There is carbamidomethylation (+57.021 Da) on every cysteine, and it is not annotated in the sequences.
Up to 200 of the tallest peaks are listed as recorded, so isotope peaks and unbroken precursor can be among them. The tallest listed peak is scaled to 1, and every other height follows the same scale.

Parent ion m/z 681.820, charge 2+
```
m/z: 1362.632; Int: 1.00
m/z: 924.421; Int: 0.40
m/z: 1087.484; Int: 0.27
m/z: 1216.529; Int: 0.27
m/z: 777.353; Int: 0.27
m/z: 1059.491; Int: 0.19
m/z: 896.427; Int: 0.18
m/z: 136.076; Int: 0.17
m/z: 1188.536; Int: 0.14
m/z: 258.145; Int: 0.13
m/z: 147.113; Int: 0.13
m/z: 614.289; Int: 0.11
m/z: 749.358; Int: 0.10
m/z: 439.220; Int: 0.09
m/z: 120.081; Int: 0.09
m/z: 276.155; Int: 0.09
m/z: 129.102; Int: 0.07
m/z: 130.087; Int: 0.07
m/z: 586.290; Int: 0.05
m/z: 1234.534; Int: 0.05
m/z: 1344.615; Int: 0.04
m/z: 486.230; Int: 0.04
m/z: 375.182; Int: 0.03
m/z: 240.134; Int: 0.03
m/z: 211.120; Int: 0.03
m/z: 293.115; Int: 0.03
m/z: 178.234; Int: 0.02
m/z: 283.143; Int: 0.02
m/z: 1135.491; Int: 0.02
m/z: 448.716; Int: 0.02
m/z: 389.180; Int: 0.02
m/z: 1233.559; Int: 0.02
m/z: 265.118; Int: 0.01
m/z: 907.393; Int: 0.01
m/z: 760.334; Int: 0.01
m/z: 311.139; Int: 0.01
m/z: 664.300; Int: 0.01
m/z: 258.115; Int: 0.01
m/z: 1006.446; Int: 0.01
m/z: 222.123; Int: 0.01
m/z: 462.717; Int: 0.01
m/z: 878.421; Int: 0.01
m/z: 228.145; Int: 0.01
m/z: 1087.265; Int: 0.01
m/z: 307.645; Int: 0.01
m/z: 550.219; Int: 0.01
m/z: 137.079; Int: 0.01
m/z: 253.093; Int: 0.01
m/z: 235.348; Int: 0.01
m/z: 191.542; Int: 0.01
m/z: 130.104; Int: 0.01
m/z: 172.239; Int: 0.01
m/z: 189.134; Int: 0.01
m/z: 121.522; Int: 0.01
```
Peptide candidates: {"AREEQYFYEK": "firm, 99%"}
Chemical formula: C62H87N15O20 | Matched intensity: 94% | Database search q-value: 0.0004 | Taxon: Trichoplusia ni | Termini: one end was not made by the enzyme
Marked peaks:
y1: 147.113
y2: 276.155
y3: 439.220
y4: 586.290
y5: 749.358
y5^2: 375.182
y7: 1006.446
y8: 1135.491
b2: 228.145
b4: 486.230
b5: 614.289
b5^2: 307.645
b6: 777.353
b6^2: 389.180
b7: 924.421
b7^2: 462.717
b8: 1087.484
b9: 1216.529
y1-H2O: 129.102
y1-NH3: 130.087
y2-H2O: 258.145
b2-NH3: 211.120
b7-NH3: 907.393
a7: 896.427
a8: 1059.491
a9: 1188.536
precursor: 1362.632
YE-CO internal: 265.118
YF-CO internal: 283.143
YE internal: 293.115
YF internal: 311.139
imm F: 120.081
imm Y: 136.076
y1-H2O iso1: 130.104
imm Y iso1: 137.079

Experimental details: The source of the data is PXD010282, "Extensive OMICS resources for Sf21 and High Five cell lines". Species listed for the study: Spodoptera frugiperda and Trichoplusia ni. Sample conditions: strain: High Five; material: cells; extract: tryptic peptides, high pH reversed-phase prefractionated; method: MaxQuant Andromeda peak list, HCD FTMS. Proteolytic enzyme: trypsin. The software merged each recognised isotope cluster into one peak at charge 1.